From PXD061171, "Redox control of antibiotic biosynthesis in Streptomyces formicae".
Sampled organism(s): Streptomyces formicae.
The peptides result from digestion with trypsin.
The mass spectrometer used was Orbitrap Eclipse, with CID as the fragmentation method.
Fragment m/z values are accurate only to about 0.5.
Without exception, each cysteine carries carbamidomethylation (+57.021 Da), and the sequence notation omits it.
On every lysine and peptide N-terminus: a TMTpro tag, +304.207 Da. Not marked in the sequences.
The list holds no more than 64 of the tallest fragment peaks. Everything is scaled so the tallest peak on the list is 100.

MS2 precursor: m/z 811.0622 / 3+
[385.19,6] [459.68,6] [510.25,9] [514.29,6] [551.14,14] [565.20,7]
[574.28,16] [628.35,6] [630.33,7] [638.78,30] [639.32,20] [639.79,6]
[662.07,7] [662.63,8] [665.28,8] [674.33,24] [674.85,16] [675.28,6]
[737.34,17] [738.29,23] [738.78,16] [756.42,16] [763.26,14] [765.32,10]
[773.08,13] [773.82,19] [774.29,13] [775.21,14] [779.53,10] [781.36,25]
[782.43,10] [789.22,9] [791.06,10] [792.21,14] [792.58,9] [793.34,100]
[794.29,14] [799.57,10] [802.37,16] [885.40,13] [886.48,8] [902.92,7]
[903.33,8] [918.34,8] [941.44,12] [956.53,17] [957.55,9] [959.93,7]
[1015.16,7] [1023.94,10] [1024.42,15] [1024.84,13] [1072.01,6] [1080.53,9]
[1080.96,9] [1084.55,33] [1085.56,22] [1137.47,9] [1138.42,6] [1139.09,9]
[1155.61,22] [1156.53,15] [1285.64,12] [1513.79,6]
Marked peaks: 385.19 -> y_3; 459.68 -> b_5^2+; 510.25 -> b_6^2+; 551.14 -> b_2 or y_15^3+; 574.28 -> b_7^2+; 638.78 -> b_8^2+; 665.28 -> b_9-H2O^2+; 674.33 -> b_9^2+; 738.29 -> b_11^2+; 756.42 -> y_6; 763.26 -> b_4-H2O; 765.32 -> b_12-NH3^2+ or b_12-H2O^2+; 773.82 -> b_12^2+; 781.36 -> b_4; 782.43 -> b_4 iso1; 885.40 -> y_7; 886.48 -> y_7 iso1; 902.92 -> b_14^2+; 918.34 -> b_5; 941.44 -> y_17^2+; 956.53 -> y_8; 957.55 -> y_8 iso1; 959.93 -> b_15^2+; 1015.16 -> b_16-H2O^2+; 1024.42 -> b_16^2+; 1080.96 -> b_17^2+; 1084.55 -> y_10; 1085.56 -> y_10 iso1; 1155.61 -> y_11; 1156.53 -> y_11 iso1; 1513.79 -> y_14
Best candidate: MDTEHTQEAGAAEELELPR [99%]
Modified residues: only the fixed ones
Monoisotopic mass: 2430.1658 Da
Precursor error: -0.4 ppm
Bonds covered: 14 of 18
Source protein: Glutamate-1-semialdehyde aminotransferase (KY5_0147c, A0A291Q0Z0)
Position in protein: 1-19
Species: Streptomyces formicae
Order not shown by the fragments: M1-D2, T3-E4, G10-A11, P18-R19